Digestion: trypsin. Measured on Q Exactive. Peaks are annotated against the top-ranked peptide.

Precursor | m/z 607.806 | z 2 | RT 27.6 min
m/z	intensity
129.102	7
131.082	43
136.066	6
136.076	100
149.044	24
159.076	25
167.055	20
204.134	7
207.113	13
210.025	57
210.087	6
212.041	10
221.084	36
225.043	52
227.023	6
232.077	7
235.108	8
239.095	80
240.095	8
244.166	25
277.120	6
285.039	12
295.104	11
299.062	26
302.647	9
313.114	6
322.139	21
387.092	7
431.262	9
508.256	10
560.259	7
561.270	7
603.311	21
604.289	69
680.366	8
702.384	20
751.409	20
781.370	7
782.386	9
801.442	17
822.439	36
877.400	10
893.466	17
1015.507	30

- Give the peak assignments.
  129.102 = y1-H2O | 131.082 = a2 | 136.076 = immonium Y | 159.076 = b2 | 244.166 = y2 | 322.139 = b3 | 680.366 = y6 | 751.409 = y7 | 822.439 = y8 | 893.466 = y9

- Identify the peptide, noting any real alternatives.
  SAYAAATATYPK - 0.99

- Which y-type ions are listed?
  y2, y6, y7, y8 and y9.

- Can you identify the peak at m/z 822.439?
  At m/z 822.439: y8, corresponding to the last 8 residues (AATATYPK), charge 1+.

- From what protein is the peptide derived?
  Hepatocyte growth factor-regulated tyrosine kinase substrate (HGS, A0A8C0PUN4), residues 517 to 528.